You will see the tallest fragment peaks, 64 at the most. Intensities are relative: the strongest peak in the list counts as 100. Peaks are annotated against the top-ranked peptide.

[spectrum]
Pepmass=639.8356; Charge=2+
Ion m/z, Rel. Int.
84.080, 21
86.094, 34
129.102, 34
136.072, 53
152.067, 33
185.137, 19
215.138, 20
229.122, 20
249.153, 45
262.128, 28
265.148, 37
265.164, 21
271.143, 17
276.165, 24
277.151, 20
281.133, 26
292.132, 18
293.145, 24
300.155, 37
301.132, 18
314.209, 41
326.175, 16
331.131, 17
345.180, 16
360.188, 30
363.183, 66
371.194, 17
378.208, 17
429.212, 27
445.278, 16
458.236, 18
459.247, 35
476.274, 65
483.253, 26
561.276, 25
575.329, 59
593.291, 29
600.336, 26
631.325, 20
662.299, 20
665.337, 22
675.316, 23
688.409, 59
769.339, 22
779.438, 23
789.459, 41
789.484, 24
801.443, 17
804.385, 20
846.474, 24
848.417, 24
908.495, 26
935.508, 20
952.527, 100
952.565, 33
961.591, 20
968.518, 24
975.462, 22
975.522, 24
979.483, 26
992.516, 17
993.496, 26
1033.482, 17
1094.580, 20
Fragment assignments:
476.27	y4
300.16	b3
86.09	imm(L/I)
908.50	y7
276.17	y2
779.44	y6
229.12	b2
631.33	precursor-NH3^2+
371.19	b4
Hits:
  LDAAERFLSTR 90%
Monoisotopic mass: 1277.6728 Da
Error: -12.6 ppm
Explained intensity: 15%
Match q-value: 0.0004
Protein: TNFAIP3-interacting protein 3 (TNIP3, Q96KP6)
Position in protein: 79-89
Precursor neutral mass: 1277.657 Da

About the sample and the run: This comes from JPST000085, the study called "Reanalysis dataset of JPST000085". Organism: Homo sapiens. Sample details: strain: 585A1 induced pluripotent stem cell line; material: cells. Digestion enzyme: trypsin. Recorded on TripleTOF 5600.